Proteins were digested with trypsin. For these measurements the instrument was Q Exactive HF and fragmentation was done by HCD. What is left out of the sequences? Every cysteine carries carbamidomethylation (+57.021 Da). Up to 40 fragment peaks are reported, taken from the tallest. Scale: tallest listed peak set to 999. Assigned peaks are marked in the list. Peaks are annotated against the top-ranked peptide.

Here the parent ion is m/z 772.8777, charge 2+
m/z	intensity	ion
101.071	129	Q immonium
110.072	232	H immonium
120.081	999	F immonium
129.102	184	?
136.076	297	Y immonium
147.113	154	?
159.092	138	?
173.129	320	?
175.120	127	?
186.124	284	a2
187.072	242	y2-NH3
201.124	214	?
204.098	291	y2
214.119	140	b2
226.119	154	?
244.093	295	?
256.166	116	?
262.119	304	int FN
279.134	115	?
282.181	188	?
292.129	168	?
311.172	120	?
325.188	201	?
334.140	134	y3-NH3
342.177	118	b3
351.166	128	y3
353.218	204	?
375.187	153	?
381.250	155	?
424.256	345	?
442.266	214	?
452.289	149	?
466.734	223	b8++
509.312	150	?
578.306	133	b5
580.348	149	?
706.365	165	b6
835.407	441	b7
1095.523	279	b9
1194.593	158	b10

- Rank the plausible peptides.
  NVQVHQEPYVFNA
Confidence: confident
Alternative assignments: none